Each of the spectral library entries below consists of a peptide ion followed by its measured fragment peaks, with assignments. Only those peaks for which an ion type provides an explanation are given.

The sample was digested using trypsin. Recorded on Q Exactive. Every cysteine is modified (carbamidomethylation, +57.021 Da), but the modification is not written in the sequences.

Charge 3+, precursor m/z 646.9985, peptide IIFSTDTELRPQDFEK
120.0809 -- 100.00 Imm-F
130.0861 -- 20.10 y1-NH3
147.1124 -- 23.93 y1
171.0757 -- 4.75 int. ST-H2O
189.0862 -- 4.51 int. ST
199.1804 -- 83.98 a2
207.1121 -- 17.96 int. FS-CO
217.0804 -- 4.39 int. TD
217.0986 -- 2.57 int. FS-H2O
227.1748 -- 22.16 b2
233.1631 -- 5.65 int. IF-CO
235.1073 -- 14.65 int. FS
258.1445 -- 10.63 y2-H2O
261.1587 -- 2.78 int. IF
276.1552 -- 6.28 y2
341.1438 -- 3.18 int. PQD
423.2249 -- 12.70 y3
763.3550 -- 12.23 y6
919.4615 -- 7.10 y7
1032.5413 -- 12.42 y8
1161.5945 -- 5.24 y9
1262.6329 -- 18.90 y10
1377.6406 -- 6.73 y11
1565.7263 -- 26.86 y13
1712.7985 -- 20.69 y14
1807.8805 -- 5.31 y15-H2O
Certainty: confident, 99%

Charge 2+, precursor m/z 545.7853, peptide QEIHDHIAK
101.1077 -- 9.34 Imm-K
110.0714 -- 83.98 Imm-H
129.1018 -- 100.00 y1-H2O
130.0860 -- 63.28 y1-NH3
147.1125 -- 57.71 y1
200.1388 -- 9.45 y2-H2O
218.1489 -- 77.25 y2
223.1545 -- 21.39 int. IH-CO
230.1122 -- 28.86 a2
240.0965 -- 25.95 b2-H2O
251.1490 -- 28.76 int. IH
253.0921 -- 37.72 int. HD
258.1076 -- 11.93 b2
331.2319 -- 12.76 y3
353.1799 -- 14.92 b3-H2O
360.6906 -- 14.53 y6^2
366.1744 -- 13.89 int. IHD
371.6658 -- 53.12 b6-H2O^2
390.1479 -- 8.56 int. HDH
468.2889 -- 12.79 y4
491.2243 -- 21.64 b4-NH3
503.2343 -- 26.95 int. IHDH
537.2751 -- 3.12 prec-NH3^2
583.3193 -- 15.43 y5
605.2645 -- 38.26 b5-H2O
606.2557 -- 55.52 b5-NH3
742.3237 -- 11.77 b6-H2O
743.3055 -- 81.49 b6-NH3
Certainty: confident, 99%

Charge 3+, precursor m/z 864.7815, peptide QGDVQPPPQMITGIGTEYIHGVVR
186.0874 -- 1.86 b2
195.1133 -- 1.82 int. PP
226.1191 -- 5.06 int. QP
228.1345 -- 2.15 int. VQ
283.1039 -- 5.51 b3-H2O
284.0880 -- 4.90 b3-NH3
301.1148 -- 10.10 b3
323.1721 -- 4.30 int. QPP
357.1590 -- 4.06 int. PQM
372.1877 -- 3.27 a4
382.1725 -- 4.35 b4-H2O
383.1552 -- 3.93 b4-NH3
400.1830 -- 7.62 b4
420.2244 -- 6.04 int. QPPP
430.2776 -- 7.07 y4
454.2122 -- 3.82 int. PPQM
470.2444 -- 1.47 int. PQMI
510.2318 -- 10.55 b5-H2O
528.2415 -- 6.17 b5
551.2651 -- 4.89 int. PPPQM
567.2970 -- 2.31 int. PPQMI
567.3376 -- 11.22 y5
625.2937 -- 1.46 b6
664.3489 -- 5.26 int. PPPQMI
680.4213 -- 4.17 y6
843.4840 -- 11.85 y7
929.4478 -- 2.58 b9-H2O
947.4611 -- 3.75 b9
972.5259 -- 6.60 y8
984.5232 -- 1.60 y18^2
1033.0493 -- 2.08 y19^2
1060.4888 -- 2.17 b10-H2O
1073.5732 -- 7.83 y9
1078.4974 -- 2.94 b10
1112.5795 -- 1.74 y10-H2O
1130.5992 -- 42.48 y10
1243.6780 -- 8.01 y11
1300.7026 -- 26.51 y12
1383.7344 -- 3.00 y13-H2O
1401.7502 -- 41.48 y13
1514.8335 -- 11.15 y14
1645.8743 -- 9.95 y15
1756.9011 -- 2.40 y16-NH3
1773.9393 -- 1.92 y16
1870.9854 -- 35.79 y17
1950.0271 -- 7.80 y18-H2O
1968.0338 -- 100.00 y18
2047.0735 -- 5.09 y19-H2O
2065.0889 -- 72.36 y19
2175.1367 -- 6.38 y20-H2O
Certainty: confident, 99%

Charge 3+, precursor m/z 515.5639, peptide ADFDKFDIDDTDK
120.0811 -- 100.00 Imm-F
129.1025 -- 90.89 y1-H2O
130.0866 -- 17.83 y1-NH3
147.1129 -- 33.19 y1
159.0769 -- 24.77 a2
187.0717 -- 23.60 b2
244.1294 -- 16.45 y2-H2O
262.1399 -- 18.41 y2
363.1874 -- 29.85 y3
391.1977 -- 12.77 int. FDK
478.2152 -- 27.57 y4
593.2421 -- 43.23 y5
706.3267 -- 33.06 y6
821.3533 -- 49.25 y7
839.3577 -- 13.64 b7
968.4219 -- 69.09 y8
1096.5133 -- 18.57 y9
1358.6116 -- 10.08 y11
Certainty: confident, 99%

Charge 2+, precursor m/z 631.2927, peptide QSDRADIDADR
175.1194 -- 19.52 y1
361.1833 -- 14.94 y3
466.2354 -- 7.96 y8^2
589.2937 -- 13.61 y5
622.2896 -- 8.20 prec-H2O^2
622.7825 -- 17.91 prec-NH3^2
673.2908 -- 11.54 b6
704.3245 -- 6.10 y6
901.4067 -- 8.56 b8
1087.4637 -- 6.05 b10
1261.5787 -- 100.00 prec
Certainty: confident, 99%